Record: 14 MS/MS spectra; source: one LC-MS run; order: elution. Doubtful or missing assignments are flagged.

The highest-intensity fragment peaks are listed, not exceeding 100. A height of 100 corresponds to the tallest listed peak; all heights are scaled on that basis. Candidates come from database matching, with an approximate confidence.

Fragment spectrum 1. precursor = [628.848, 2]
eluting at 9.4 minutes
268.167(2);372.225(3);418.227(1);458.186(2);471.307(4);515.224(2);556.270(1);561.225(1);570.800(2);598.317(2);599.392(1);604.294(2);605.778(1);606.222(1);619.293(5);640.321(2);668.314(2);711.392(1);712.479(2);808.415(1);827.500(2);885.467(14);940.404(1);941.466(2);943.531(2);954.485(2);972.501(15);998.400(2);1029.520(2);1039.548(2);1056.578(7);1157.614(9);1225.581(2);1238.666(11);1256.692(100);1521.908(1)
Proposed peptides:
1) VK[Carbamidomethyl]SPELQAEAK - leaning, 75%
Measured neutral mass: 1255.681 Da
Peak assignments:
972.501	y9
885.467	y8
1157.614	y10
372.225	b3
268.167	b2-NH3
954.485	y9-H2O
1039.548	b9
570.800	y10-NH3^2+
598.317	b5
418.227	y4
711.392	b6

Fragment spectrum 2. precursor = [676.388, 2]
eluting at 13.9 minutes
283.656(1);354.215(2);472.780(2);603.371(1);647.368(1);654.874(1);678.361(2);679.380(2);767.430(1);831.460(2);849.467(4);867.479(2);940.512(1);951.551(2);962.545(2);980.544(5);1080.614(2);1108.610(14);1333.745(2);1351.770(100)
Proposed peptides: not identified
Measured neutral mass: 1350.761 Da

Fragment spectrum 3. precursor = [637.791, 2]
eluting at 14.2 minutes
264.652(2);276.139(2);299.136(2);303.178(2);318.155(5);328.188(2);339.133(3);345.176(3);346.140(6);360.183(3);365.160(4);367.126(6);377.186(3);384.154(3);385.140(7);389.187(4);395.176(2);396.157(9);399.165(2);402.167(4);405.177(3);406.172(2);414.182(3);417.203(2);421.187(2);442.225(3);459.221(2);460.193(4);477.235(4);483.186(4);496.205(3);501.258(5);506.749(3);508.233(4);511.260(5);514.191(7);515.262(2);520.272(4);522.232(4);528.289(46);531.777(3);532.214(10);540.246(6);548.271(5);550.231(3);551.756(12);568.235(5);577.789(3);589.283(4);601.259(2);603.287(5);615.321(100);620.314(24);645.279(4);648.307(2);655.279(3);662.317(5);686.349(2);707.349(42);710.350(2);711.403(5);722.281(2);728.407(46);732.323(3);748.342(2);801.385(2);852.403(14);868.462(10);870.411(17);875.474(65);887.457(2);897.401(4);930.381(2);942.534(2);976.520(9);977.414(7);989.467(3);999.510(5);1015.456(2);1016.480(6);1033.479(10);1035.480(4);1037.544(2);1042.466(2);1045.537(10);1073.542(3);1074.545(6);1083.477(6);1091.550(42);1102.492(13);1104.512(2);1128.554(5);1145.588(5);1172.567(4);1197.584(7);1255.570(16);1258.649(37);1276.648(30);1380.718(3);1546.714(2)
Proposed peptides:
1) TAS[Dehydrated]YYSPYGQR - fairly confident, 85%
Measured neutral mass: 1273.567 Da
Residues whose order the peaks leave open: T1-A2, P7-G9, Q10-R11
Peak assignments:
707.349	y6
620.314	y5
870.411	y7
852.403	y7-H2O
1102.492	y9
551.756	y9^2+
1033.479	y8
540.246	a5
603.287	y5-NH3
568.235	b5
508.233	y8-H2O^2+
405.177	b4
655.279	b6
345.176	y6-H2O^2+
550.231	b5-H2O
1015.456	y8-H2O
303.178	y2

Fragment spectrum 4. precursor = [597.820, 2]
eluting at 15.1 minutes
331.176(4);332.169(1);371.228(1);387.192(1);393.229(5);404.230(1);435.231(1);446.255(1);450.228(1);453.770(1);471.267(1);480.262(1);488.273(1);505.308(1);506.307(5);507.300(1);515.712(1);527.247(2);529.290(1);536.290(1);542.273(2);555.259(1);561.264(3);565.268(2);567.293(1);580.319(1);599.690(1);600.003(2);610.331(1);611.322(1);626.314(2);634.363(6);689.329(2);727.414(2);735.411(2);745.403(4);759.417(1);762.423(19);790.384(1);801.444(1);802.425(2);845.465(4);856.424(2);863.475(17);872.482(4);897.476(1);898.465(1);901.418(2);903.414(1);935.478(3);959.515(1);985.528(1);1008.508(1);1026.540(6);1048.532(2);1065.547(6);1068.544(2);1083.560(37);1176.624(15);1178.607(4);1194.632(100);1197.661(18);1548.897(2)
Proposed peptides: no peptide assigned
Measured neutral mass: 1193.625 Da

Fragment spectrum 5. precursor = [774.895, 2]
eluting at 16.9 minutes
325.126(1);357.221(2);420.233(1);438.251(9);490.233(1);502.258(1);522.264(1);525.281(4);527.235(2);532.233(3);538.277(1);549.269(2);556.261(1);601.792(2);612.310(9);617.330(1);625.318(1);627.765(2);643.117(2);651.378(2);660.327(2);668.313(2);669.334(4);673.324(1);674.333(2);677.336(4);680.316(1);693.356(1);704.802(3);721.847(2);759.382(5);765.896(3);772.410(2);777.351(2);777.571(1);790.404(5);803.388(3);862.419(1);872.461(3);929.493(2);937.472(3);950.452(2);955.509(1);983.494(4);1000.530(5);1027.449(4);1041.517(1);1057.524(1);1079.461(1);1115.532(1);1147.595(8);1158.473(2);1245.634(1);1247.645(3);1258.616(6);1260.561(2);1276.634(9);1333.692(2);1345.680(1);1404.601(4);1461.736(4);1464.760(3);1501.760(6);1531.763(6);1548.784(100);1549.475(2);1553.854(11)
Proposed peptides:
1) [Carbamidomethyl]-SKEFQLFSSPHGK - tentative, 50%
2) SK[Carbamidomethyl]EFQLFSSPHGK - doubtful, 25%
Measured neutral mass: 1547.775 Da
Peak assignments, assuming the first:
1548.784	prec
1276.634	y11
612.310	y6
438.251	y4
1147.595	y10
1258.616	y11-H2O
759.382	y7
1000.530	y9
790.404	b6
677.336	b5
983.494	y9-NH3
525.281	y5
872.461	y8
765.896	prec-H2O^2+
532.233	b4-NH3
937.472	b7
549.269	b4
772.410	b6-H2O
673.324	b11^2+
1345.680	b11

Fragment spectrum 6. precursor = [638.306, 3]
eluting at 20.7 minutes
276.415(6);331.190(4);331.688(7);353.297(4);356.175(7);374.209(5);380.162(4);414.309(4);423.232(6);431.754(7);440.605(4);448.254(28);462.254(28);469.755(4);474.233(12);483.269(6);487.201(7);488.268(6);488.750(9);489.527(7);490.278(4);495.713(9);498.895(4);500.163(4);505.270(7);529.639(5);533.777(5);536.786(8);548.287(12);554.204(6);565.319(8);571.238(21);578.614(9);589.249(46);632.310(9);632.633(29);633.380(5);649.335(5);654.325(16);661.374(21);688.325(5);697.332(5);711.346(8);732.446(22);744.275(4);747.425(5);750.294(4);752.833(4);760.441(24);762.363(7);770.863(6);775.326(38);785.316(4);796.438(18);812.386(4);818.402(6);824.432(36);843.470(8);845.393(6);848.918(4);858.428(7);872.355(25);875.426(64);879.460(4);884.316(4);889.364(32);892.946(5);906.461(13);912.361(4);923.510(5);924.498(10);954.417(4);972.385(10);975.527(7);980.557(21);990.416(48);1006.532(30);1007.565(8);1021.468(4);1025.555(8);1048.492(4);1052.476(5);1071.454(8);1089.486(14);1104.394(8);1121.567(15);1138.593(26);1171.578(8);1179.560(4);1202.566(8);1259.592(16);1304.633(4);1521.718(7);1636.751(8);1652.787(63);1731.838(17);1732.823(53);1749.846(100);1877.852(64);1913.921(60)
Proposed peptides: no peptide assigned
Measured neutral mass: 1911.896 Da

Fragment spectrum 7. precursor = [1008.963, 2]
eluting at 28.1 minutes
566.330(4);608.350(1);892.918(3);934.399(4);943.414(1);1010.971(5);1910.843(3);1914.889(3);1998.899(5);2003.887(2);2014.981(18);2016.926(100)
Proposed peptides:
1) SC[Carbamidomethyl]RPNDVTC[Carbamidomethyl]VFDPVHTI - tentative, 60%
Measured neutral mass: 2015.911 Da
Peak assignments:
2016.926	prec
566.330	y5
934.399	b16-H2O^2+
943.414	b16^2+

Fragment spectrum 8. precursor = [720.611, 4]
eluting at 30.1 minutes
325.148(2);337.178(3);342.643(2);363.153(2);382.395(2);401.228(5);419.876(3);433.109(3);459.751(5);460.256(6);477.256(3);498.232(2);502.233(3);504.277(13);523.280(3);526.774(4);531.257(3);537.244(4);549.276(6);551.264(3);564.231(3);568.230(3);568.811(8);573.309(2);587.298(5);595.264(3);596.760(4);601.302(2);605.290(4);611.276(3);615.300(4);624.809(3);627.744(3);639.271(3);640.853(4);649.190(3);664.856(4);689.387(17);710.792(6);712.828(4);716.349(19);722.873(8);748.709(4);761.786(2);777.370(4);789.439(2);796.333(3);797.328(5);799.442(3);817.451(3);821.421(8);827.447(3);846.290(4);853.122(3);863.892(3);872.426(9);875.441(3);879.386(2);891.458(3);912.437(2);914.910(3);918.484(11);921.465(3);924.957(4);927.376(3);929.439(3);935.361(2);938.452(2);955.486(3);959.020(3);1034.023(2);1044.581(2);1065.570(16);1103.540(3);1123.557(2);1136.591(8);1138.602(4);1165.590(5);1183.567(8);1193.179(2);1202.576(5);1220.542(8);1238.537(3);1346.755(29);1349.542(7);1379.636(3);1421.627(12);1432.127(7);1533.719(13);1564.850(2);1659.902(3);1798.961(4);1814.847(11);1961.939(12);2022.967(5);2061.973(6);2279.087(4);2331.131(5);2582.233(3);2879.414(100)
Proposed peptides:
1) KGDTFSC[Carbamidomethyl]MVGHEALPLAFTQK[Carbamidomethyl]TIDR - leaning, 70%
Measured neutral mass: 2878.415 Da
Peak assignments:
2879.414	prec
1346.755	y11
716.349	prec-NH3^4+
689.387	y5
1065.570	y8
504.277	y4
1961.939	b18
1814.847	b17
918.484	y7
872.426	b16^2+
1220.542	b11
1136.591	y9
568.811	y9^2+
1349.542	b12
710.792	b13^2+
549.276	b5
2331.131	y20
459.751	y7^2+
748.709	y19^3+
817.451	y6
1659.902	y14
799.442	y6-H2O
927.376	b8
863.892	b16-NH3^2+
531.257	b5-H2O
796.333	b7
1034.023	y18-NH3^2+

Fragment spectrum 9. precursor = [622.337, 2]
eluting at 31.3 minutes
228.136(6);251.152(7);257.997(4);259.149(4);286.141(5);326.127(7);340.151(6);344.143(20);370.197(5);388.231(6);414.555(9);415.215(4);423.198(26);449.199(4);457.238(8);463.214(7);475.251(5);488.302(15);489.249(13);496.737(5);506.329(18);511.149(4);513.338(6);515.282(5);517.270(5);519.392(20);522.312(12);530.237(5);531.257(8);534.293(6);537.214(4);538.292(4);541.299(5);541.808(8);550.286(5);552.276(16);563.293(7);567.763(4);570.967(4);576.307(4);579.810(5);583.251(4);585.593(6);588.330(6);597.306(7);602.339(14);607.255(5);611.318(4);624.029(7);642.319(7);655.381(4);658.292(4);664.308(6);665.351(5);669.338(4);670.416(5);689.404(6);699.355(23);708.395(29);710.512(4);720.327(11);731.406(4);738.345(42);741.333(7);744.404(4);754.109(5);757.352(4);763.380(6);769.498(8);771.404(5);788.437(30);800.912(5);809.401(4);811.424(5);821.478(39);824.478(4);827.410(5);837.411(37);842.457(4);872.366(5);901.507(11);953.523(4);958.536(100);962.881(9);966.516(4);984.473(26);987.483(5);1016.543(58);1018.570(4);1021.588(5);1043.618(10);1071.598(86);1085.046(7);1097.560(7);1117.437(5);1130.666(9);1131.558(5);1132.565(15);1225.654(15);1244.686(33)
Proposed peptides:
1) [Carbamidomethyl]-DLHLSDVFLK - tentative, 50%
2) D[Carbamidomethyl]LHLSDVFLK - doubtful, 20%
Measured neutral mass: 1242.659 Da
Peak assignments, assuming the first:
958.536	y8
738.345	b6
821.478	y7
837.411	b7
708.395	y6
984.473	b8
423.198	b3
506.329	y4
720.327	b6-H2O
1097.560	b9
286.141	b2

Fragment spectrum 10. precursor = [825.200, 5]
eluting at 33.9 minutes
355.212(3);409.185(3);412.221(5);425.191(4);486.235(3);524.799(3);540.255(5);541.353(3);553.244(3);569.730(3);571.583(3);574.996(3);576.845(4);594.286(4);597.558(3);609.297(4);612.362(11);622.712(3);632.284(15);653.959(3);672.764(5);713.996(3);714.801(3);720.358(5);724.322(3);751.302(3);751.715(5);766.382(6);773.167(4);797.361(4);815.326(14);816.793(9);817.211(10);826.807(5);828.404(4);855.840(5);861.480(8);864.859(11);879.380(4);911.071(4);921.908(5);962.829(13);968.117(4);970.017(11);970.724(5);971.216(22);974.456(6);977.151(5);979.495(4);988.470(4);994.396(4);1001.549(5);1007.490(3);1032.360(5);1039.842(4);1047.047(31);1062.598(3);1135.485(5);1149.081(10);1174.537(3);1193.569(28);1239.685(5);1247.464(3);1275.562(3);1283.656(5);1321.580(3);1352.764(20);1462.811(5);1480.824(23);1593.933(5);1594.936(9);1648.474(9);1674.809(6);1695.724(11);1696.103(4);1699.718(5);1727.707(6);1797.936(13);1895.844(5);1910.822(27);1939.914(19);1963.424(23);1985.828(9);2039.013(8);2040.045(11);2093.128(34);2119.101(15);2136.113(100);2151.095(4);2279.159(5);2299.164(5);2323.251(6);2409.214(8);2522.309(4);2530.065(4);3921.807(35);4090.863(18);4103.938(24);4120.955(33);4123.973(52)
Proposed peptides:
1) KAPDAGGC[Carbamidomethyl]LHADPDLGVLC[Carbamidomethyl]PTGC[Carbamidomethyl]QLQEALLQQERPIR with a calcium ion in place of two protons (+37.947 Da) (unlocalised) - tentative, 40%
Measured neutral mass: 4120.964 Da
Peak assignments:
1480.824	y12
1352.764	y11
2119.101	y18-H2O
612.362	y10^2+
1695.724	b17-NH3
970.017	y16^2+
2040.045	y17
1149.081	y19^2+
1594.936	y13 M+1
1985.828	b19
861.480	y14^2+
1674.809	y29-NH3^2+
766.382	y19^3+
1593.933	y13
1283.656	y22^2+
1462.811	y12-H2O
2279.159	y19-H2O
412.221	b4
576.845	y9^2+
1007.490	b10
1321.580	b25^2+
571.583	b17^3+
541.353	y4

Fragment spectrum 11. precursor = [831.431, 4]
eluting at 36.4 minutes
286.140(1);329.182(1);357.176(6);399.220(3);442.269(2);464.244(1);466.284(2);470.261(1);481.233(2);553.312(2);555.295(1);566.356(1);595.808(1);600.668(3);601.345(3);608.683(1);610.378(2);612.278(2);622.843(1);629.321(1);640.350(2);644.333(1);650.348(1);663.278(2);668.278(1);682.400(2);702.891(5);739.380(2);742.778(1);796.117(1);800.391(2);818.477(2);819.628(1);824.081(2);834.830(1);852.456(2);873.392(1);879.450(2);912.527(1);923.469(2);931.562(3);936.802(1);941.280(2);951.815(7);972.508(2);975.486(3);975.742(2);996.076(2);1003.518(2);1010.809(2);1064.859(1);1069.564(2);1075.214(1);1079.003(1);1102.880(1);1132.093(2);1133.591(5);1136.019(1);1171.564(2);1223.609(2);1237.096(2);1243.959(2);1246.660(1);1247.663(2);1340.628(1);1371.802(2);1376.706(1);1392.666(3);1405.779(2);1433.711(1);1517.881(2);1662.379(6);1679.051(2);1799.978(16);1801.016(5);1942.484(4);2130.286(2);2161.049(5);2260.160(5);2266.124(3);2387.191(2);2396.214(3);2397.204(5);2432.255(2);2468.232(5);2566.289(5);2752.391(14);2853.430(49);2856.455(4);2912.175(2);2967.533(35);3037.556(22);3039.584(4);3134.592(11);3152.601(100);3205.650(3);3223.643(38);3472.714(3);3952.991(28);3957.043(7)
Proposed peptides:
1) VADALTNAVAHVDDMPNALSALSDLHAH[Carbamidomethyl]KLR - tentative, 40%
2) VADALTNAVAHVDDMPNALSALSDLHAHK[Carbamidomethyl]LR - doubtful, 30%
Measured neutral mass: 3321.695 Da
Peak assignments, assuming the first:
3152.601	y29
2853.430	y26
3223.643	y30
3037.556	y28
1799.978	y16
2752.391	y25
3134.592	y29-H2O
951.815	y26^3+
357.176	b4
2260.160	y20
702.891	y12^2+
2397.204	y21
2161.049	y19
2468.232	y22
3205.650	y30-H2O
600.668	y16^3+
1392.666	b14
931.562	y7
818.477	y6
610.378	y4
1517.881	y13
442.269	a5
466.284	y7^2+
286.140	b3
1376.706	y25^2+
1075.214	y30^3+
470.261	b5
329.182	a4

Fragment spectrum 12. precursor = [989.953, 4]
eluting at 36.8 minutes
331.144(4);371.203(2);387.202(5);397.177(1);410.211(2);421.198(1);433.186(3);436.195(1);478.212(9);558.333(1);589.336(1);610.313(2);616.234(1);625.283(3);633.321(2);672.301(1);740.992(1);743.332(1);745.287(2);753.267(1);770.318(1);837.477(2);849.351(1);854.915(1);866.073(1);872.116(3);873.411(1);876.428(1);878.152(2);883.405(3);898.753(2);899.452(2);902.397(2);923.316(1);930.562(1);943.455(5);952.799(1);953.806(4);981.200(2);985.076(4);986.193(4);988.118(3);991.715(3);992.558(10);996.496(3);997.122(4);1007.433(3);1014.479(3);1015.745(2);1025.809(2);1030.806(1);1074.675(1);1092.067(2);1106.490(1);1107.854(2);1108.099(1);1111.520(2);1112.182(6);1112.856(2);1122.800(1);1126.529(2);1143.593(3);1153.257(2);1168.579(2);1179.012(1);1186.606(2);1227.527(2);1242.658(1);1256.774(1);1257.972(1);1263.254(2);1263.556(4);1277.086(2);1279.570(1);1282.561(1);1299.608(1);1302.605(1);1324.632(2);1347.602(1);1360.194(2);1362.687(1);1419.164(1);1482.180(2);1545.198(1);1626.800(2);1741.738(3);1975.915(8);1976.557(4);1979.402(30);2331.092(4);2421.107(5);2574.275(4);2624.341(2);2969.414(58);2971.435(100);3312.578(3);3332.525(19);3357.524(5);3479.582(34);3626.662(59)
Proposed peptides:
1) [Carbamidomethyl]-LC[Carbamidomethyl]FFPFVENGHSESSGQTHLEGDTVQIIC[Carbamidomethyl]NTGYR - tentative, 40%
Measured neutral mass: 3955.783 Da
Peak assignments:
3626.662	y32
3479.582	y31
3332.525	y30
478.212	b3
331.144	b2
997.122	y27^3+
625.283	b4
883.405	y7
996.496	y8
1111.520	y30^3+
770.318	y6

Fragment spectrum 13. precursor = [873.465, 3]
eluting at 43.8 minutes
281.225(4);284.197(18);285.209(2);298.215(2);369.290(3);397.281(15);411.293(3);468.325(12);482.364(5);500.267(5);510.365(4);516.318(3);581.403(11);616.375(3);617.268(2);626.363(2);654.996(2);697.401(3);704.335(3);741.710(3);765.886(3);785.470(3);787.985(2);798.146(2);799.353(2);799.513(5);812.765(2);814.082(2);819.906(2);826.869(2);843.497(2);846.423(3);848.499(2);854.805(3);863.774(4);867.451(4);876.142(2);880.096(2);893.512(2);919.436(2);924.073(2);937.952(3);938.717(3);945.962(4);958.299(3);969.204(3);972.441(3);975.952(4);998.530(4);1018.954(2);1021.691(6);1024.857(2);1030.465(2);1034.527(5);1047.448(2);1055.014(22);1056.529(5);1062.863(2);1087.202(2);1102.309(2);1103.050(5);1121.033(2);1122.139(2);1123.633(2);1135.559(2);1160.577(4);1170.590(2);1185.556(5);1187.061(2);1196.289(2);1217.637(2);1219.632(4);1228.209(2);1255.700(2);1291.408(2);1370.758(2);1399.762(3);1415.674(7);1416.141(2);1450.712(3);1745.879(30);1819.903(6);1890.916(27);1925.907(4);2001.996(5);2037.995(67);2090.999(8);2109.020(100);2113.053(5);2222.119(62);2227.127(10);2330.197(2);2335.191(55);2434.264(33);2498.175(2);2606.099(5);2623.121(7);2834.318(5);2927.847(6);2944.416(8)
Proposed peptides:
1) [Carbamidomethyl]-LIILEHYSQASEWAAKYIRNR - tentative, 40%
Measured neutral mass: 2617.373 Da
Peak assignments:
2109.020	y17
2222.119	y18
2335.191	y19
1055.014	y17^2+
284.197	b2
397.281	b3
2090.999	y17-H2O
1103.050	y18-NH3^2+
510.365	b4
369.290	a3

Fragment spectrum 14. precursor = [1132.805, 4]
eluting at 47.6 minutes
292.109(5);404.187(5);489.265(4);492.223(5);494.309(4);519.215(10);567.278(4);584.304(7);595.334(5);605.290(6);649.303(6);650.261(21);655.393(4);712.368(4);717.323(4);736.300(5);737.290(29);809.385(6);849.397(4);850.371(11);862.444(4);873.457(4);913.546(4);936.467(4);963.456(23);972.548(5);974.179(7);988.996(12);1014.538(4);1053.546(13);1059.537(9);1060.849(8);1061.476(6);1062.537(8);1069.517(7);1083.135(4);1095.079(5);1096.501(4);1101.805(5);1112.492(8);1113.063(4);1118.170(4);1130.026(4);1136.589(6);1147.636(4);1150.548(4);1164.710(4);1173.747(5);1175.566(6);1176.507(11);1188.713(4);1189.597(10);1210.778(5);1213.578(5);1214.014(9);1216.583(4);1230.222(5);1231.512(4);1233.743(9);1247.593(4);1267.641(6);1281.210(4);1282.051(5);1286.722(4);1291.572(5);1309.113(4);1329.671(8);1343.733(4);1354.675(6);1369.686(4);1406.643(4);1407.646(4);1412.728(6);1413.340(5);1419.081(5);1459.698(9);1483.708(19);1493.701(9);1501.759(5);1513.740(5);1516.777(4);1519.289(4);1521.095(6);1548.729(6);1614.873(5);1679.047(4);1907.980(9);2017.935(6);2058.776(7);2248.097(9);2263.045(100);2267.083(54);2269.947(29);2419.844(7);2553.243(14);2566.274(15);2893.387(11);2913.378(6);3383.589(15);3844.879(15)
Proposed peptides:
1) LDNLQQEIDFLTALYQAELSQMQTQISETNVILSMDNN[Deamidated]R - tentative, 55%
2) LDNLQQEIDFLTALYQAELSQMQTQISETNVILSMDN[Deamidated]NR - doubtful, 35%
Measured neutral mass: 4527.191 Da
Peak assignments, assuming the first:
737.290	y6
963.456	y8
650.261	y5
850.371	y7
519.215	y4
1493.701	y13
1329.671	b11
1062.537	y9
1069.517	b9
584.304	b5
1412.728	b12-H2O
1501.759	b13
404.187	y3
1216.583	b10
712.368	b6
1407.646	y12 M+1
1406.643	y12
936.467	b8-H2O
567.278	b5-NH3

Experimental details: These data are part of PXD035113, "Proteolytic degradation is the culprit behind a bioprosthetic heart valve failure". Derived from Homo sapiens. Proteolysis was carried out with trypsin. The measurements were made on maXis.